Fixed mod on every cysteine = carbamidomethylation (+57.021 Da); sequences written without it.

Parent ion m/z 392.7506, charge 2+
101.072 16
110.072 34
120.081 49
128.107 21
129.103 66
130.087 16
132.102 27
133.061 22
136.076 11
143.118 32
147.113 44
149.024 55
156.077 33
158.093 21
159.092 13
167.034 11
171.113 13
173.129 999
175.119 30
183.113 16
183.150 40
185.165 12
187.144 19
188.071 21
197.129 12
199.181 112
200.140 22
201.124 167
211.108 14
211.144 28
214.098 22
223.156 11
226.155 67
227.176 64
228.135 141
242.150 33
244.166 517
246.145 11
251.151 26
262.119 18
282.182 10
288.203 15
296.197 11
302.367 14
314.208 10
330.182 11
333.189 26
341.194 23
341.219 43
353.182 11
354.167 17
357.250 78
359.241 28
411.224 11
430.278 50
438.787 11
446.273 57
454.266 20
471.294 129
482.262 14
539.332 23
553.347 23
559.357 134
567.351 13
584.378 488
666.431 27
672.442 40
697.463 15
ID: SLINLPK - confident, 98%
Modifications: none | Formula: C36H65N9O10 | Theoretical neutral mass: 783.4854 Da | Mass error: +1.5 ppm | Explained intensity: 74% | Protein match: Cell shape-determining protein MreC (mreC, A0A0C9NKP6) | Species: Legionella pneumophila | Cleavage: one end was not made by the enzyme
What each peak is: 147.113 -> y1 | 244.166 -> y2 | 357.250 -> y3 | 471.294 -> y4 | 584.378 -> y5 | 697.463 -> y6 | 201.124 -> b2 | 314.208 -> b3 | 129.103 -> y1-H2O | 130.087 -> y1-NH3 | 226.155 -> y2-H2O | 454.266 -> y4-NH3 | 567.351 -> y5-NH3 | 183.113 -> b2-H2O | 296.197 -> b3-H2O | 411.224 -> b4-NH3 | 173.129 -> a2 | 183.150 -> internal-LP-CO | 199.181 -> internal-LI-CO | 200.140 -> internal-IN-CO | 211.144 -> internal-LP | 227.176 -> internal-LI | 228.135 -> internal-IN | 341.219 -> internal-LIN

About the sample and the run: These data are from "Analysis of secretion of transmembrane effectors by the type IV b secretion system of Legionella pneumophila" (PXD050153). The sample was obtained from Legionella pneumophila. Protein digestion was performed with trypsin. Run on Q Exactive, fragmented with HCD.